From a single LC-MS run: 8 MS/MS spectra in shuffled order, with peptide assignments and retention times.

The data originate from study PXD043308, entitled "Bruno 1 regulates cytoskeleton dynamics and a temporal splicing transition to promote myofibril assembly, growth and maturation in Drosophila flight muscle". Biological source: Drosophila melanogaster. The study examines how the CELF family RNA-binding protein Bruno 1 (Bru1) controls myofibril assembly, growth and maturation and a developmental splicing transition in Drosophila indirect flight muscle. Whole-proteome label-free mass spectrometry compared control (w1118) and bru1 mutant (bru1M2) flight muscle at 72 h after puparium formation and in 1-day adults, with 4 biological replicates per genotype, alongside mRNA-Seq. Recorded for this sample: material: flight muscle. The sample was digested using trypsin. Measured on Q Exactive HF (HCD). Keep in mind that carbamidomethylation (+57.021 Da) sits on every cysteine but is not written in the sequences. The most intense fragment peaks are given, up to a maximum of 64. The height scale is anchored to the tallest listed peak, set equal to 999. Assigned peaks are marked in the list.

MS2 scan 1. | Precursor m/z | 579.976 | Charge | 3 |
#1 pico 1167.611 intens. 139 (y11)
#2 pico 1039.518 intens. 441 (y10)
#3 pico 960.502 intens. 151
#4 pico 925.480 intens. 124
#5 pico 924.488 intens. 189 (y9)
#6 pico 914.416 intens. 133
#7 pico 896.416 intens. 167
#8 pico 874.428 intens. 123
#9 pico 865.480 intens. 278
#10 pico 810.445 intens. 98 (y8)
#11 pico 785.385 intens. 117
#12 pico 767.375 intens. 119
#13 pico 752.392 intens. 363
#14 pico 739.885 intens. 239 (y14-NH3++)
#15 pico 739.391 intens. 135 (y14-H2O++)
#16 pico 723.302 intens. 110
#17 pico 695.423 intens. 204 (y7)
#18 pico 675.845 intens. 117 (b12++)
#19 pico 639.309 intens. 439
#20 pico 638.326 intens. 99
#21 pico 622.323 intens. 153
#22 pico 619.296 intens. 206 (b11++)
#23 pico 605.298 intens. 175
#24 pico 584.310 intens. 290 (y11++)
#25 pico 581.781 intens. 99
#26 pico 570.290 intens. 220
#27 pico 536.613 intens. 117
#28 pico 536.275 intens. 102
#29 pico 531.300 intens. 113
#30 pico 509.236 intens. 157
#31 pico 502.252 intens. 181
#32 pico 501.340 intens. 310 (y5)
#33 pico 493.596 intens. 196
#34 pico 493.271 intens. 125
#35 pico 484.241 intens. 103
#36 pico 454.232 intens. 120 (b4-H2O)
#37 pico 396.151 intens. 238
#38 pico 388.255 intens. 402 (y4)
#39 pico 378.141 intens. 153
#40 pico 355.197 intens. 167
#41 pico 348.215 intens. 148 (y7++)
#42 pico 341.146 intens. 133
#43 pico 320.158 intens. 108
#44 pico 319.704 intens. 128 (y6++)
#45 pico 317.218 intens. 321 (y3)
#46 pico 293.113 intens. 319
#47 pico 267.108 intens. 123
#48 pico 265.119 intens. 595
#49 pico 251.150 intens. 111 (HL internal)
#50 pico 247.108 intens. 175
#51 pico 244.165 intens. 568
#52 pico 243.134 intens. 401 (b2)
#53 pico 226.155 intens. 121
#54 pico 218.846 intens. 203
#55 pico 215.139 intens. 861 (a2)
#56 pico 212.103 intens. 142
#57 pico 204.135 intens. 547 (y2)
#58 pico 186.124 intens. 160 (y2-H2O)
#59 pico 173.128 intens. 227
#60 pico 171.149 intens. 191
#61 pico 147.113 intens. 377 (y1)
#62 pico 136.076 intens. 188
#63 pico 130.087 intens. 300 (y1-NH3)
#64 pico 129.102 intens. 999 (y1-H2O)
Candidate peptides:
#1 LEQTVKDNDGHLALGK, 99%
Apparently also in the isolation window: EYLLHEEPK, charge 2, m/z 579.30; its peaks: y2 244.165, b2 293.113, y4 502.252, y5 639.309, y6 752.392, b6 785.385, y7 865.480
RT (min): 36.8

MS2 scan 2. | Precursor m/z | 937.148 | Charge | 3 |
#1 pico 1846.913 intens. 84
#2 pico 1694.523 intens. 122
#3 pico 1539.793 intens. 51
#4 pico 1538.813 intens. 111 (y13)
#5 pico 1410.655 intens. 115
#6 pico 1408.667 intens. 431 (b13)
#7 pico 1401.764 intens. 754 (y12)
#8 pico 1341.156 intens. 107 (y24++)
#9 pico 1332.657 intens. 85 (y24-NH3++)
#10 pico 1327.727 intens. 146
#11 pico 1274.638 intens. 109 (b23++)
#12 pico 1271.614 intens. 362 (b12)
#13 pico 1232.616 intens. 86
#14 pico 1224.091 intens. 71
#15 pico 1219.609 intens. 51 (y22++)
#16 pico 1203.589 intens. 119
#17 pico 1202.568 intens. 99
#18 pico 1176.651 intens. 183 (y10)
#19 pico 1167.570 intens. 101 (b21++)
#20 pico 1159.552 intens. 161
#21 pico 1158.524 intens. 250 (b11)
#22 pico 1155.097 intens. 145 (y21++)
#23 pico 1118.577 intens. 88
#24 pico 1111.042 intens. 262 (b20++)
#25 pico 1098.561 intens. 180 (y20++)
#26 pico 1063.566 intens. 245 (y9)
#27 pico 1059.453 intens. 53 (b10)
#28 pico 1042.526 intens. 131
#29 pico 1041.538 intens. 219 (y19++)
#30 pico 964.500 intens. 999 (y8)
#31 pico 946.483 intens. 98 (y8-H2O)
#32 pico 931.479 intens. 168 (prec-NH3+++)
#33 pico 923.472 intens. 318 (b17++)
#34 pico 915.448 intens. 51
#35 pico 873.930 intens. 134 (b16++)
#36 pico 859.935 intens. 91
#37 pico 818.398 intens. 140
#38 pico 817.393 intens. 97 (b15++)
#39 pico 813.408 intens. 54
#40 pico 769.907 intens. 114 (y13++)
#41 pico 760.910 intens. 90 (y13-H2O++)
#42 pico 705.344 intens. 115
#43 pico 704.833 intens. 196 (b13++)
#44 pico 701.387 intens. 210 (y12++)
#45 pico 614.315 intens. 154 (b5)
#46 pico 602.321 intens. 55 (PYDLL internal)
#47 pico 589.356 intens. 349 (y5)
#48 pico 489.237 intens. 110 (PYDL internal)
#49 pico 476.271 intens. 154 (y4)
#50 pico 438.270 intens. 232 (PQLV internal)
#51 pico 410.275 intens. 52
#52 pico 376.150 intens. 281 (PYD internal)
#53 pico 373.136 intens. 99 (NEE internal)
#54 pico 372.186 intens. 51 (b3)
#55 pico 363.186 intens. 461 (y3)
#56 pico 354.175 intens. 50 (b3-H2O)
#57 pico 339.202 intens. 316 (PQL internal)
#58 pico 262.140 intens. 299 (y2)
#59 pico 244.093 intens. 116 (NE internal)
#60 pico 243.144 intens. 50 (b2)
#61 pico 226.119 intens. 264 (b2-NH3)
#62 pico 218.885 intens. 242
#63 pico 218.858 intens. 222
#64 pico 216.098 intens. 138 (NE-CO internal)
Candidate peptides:
#1 KNEELNGCGGVIHPQLVPYDLLTDK, 99%
RT (min): 62.4

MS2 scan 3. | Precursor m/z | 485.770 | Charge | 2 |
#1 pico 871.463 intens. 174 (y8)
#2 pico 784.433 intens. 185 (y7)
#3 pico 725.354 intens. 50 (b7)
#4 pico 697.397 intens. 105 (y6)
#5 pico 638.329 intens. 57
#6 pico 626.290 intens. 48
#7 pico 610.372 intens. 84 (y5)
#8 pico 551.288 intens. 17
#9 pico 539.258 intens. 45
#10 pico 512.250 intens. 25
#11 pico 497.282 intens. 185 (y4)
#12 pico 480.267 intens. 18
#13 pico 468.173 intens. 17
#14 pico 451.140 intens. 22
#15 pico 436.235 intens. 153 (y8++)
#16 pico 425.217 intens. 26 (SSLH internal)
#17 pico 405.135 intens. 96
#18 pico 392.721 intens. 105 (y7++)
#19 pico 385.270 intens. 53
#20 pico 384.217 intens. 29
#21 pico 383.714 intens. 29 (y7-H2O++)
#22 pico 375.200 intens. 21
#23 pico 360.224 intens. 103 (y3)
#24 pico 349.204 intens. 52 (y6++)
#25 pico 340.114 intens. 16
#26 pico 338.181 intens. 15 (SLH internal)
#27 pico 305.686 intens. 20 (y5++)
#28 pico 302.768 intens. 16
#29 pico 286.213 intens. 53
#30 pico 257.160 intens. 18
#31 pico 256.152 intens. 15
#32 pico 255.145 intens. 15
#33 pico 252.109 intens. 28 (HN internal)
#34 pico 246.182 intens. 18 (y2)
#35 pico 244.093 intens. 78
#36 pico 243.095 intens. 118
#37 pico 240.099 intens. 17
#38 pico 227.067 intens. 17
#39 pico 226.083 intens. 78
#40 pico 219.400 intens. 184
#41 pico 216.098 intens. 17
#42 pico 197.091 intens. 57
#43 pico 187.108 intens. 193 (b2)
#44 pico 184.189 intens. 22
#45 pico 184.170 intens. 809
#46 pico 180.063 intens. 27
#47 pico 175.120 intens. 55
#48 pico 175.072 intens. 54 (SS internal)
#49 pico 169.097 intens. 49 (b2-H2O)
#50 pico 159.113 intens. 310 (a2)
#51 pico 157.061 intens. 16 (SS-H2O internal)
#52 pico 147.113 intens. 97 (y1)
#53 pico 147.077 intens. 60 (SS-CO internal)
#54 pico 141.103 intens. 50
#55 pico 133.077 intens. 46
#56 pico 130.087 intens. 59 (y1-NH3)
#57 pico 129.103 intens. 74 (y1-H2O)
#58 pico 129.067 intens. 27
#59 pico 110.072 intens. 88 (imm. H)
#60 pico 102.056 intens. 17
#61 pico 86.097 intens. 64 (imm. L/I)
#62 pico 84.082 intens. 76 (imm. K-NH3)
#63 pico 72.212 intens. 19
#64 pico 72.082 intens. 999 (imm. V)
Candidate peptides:
#1 VSSSLHNVK, 99%
RT (min): 20.3

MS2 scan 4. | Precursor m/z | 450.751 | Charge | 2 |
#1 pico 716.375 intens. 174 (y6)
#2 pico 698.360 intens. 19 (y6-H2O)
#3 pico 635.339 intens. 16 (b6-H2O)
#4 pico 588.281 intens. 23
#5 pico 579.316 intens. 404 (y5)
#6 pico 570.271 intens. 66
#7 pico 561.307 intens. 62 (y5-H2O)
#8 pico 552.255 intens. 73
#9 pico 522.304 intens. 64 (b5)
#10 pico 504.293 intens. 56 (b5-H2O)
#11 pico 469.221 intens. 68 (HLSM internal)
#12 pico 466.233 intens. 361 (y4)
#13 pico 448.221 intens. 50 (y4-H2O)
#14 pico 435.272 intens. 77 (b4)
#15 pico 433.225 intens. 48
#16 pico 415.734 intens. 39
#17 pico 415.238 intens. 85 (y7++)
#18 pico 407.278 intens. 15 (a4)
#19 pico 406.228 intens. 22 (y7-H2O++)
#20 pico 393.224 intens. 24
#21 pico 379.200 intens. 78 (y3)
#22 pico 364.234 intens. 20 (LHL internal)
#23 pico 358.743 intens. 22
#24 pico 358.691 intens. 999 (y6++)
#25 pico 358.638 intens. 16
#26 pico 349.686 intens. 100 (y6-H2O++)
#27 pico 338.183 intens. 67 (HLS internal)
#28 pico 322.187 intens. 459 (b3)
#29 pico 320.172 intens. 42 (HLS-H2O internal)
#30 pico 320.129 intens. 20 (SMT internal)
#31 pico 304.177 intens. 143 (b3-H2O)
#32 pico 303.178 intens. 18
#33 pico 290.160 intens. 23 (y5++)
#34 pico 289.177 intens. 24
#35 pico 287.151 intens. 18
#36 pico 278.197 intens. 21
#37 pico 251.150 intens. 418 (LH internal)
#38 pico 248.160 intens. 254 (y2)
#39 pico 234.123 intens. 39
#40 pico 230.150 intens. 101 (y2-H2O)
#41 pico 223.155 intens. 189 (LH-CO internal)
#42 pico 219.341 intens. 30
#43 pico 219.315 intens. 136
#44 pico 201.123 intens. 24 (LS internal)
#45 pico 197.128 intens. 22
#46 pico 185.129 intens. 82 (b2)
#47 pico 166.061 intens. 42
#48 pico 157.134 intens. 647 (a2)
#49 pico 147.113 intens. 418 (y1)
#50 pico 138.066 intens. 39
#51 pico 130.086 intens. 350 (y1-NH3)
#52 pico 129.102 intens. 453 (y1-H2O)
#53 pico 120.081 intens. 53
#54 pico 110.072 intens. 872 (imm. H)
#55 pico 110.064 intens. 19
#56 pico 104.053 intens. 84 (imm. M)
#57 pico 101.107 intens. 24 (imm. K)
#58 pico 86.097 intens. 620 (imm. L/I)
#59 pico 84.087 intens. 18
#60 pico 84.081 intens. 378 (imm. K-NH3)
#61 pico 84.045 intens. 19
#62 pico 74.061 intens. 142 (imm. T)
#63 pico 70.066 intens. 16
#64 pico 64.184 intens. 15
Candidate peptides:
#1 ALHLSMTK, 99%
RT (min): 34.6

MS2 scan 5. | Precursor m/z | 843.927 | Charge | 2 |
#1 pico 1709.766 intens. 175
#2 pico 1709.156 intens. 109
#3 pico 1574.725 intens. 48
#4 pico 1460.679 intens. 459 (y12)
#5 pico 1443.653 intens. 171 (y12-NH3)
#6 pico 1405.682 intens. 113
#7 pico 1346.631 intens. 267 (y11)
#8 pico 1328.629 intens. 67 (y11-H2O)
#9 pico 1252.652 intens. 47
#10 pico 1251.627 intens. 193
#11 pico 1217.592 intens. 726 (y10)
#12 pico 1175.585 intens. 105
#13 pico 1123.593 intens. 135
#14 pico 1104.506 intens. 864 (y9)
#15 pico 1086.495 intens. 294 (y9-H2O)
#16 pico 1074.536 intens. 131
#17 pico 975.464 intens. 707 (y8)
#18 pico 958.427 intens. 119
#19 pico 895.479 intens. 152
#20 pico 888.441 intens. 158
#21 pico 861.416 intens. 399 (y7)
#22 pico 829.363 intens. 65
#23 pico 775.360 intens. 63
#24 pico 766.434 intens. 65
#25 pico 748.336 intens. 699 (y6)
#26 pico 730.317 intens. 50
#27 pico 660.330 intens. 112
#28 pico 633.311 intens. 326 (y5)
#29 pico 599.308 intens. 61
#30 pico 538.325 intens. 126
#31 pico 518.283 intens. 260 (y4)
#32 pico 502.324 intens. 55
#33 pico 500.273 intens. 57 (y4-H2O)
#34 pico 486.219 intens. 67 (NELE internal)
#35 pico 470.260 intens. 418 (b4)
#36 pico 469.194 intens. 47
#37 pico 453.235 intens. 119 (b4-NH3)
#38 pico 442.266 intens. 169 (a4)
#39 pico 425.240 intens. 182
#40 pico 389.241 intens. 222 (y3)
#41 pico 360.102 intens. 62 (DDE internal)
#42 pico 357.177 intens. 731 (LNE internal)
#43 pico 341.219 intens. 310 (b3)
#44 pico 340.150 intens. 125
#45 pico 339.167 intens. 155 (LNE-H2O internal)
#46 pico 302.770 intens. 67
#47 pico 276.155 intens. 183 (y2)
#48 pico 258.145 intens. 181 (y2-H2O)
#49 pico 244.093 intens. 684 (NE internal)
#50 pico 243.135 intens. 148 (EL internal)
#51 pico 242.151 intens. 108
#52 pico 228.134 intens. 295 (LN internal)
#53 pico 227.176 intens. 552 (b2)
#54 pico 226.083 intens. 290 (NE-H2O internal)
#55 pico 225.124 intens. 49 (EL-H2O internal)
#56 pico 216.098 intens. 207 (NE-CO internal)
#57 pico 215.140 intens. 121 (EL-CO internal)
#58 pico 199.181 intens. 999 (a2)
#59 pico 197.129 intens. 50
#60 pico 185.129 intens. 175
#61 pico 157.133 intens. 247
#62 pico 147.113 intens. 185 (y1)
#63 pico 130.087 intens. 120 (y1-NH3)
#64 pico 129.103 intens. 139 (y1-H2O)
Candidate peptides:
#1 ILNELENIDDELEK, 99%
RT (min): 64.2

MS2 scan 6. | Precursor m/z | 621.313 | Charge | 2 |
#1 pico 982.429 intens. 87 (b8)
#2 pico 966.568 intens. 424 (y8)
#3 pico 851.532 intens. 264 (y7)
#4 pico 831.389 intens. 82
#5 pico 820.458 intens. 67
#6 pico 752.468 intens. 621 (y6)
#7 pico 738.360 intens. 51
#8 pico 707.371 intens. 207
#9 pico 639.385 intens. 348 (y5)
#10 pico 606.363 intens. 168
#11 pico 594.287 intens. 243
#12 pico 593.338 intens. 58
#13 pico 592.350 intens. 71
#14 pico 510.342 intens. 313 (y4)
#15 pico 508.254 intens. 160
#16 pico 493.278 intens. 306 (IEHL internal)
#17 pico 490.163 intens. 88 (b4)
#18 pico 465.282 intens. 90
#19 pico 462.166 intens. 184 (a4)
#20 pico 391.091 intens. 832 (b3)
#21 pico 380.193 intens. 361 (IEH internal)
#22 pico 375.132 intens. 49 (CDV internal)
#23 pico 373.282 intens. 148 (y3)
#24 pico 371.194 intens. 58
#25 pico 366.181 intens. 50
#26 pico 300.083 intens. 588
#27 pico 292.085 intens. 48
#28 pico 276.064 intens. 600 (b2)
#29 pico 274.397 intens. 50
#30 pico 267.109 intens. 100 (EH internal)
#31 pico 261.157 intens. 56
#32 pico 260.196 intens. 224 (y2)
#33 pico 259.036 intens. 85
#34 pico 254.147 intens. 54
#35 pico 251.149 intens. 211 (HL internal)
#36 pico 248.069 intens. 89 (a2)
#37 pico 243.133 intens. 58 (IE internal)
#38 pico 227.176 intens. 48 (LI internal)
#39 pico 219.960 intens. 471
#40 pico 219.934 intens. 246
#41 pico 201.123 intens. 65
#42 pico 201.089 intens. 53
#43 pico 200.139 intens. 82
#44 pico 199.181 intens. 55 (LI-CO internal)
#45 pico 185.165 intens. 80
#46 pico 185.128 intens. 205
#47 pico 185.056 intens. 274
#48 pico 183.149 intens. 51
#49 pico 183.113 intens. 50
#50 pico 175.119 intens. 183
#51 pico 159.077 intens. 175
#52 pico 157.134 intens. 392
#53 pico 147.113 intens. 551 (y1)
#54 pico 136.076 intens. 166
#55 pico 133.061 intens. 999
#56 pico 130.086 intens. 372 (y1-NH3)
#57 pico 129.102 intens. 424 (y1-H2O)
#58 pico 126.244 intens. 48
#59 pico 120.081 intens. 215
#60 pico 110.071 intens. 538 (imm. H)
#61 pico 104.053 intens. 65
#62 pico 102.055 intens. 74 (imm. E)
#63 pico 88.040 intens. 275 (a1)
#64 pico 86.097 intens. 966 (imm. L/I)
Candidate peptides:
#1 DCDVIEHLIK, 99%
RT (min): 54.2

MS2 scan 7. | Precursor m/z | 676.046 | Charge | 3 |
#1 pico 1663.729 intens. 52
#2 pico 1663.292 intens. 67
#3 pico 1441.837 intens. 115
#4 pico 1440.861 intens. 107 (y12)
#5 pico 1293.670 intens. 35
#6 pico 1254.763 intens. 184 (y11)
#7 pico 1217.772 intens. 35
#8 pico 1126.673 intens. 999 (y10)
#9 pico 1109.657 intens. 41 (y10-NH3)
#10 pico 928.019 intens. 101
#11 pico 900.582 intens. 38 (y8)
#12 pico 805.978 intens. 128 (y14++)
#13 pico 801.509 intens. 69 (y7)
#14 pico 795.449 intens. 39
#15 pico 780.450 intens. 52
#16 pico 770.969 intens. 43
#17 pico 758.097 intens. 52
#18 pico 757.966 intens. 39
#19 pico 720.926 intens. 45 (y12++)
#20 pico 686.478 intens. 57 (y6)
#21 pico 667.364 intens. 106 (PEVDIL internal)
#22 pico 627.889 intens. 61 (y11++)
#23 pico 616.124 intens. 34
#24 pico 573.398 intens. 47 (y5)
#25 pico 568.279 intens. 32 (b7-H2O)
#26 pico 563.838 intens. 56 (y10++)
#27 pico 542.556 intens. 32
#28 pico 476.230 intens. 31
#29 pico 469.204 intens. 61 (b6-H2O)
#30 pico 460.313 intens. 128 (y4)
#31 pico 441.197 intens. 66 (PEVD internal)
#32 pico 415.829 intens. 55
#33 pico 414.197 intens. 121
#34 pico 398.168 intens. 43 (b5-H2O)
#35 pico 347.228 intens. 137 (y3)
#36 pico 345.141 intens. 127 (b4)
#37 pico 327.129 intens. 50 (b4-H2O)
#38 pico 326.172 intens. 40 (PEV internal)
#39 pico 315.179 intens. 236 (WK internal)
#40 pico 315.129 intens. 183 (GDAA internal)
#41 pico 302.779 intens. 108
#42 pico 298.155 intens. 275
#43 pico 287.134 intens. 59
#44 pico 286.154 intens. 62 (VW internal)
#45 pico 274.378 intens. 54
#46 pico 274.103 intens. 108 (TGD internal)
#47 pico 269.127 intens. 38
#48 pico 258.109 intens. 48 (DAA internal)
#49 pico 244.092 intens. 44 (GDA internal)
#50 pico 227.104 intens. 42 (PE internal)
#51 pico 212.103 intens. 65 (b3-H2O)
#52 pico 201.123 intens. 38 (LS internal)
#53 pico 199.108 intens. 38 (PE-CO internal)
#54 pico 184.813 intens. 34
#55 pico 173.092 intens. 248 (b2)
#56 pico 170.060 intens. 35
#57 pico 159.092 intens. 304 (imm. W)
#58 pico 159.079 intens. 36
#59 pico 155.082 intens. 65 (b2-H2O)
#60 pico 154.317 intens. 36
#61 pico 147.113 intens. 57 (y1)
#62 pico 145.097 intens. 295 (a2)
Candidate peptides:
#1 ATGDAAVWKPEVDILLSLK, 99%
RT (min): 75.4

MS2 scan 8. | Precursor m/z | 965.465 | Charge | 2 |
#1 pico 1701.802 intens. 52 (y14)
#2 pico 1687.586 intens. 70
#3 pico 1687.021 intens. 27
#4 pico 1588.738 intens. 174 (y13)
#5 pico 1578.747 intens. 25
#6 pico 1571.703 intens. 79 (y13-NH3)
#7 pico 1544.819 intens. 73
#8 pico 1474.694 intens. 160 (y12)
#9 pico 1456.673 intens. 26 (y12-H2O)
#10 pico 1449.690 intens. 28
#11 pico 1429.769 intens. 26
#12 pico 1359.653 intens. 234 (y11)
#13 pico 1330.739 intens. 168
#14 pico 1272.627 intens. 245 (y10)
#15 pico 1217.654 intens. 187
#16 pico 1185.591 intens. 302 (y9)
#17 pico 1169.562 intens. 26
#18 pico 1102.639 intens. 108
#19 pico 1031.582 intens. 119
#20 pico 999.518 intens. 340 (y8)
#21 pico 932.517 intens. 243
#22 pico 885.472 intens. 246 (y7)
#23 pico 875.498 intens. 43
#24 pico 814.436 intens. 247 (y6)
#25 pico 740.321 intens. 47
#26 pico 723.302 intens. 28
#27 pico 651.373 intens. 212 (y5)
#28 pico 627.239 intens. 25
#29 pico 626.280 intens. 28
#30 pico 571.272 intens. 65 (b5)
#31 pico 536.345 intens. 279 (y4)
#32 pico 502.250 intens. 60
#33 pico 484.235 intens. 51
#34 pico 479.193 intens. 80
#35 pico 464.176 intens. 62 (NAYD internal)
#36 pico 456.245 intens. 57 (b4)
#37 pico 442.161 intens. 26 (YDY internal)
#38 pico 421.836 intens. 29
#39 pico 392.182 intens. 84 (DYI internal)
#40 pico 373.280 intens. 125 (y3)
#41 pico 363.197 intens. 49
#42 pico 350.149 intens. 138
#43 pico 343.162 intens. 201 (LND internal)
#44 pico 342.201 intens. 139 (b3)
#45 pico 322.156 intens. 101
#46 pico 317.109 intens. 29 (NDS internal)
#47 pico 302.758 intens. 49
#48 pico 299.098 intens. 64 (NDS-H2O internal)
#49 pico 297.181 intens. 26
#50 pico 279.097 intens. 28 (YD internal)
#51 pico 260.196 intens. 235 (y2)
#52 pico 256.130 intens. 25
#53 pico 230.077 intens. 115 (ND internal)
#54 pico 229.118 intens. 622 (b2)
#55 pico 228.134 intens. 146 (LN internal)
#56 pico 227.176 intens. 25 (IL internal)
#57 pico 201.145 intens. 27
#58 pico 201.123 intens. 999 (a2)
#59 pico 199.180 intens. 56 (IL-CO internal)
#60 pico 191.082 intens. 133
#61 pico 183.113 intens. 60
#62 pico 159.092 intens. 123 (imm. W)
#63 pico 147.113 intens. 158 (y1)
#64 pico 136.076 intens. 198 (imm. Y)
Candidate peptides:
#1 DILNDSSWNAYDYIIK, 99%
Apparently also in the isolation window: VSSIDVLDAVGSNIVVSTR, charge 2, m/z 966.03; its peaks: y3 363.197, b5 502.250, y8 875.498, y9 932.517, y10 1031.582, y12 1217.654, y13 1330.739, y15 1544.819
RT (min): 73.9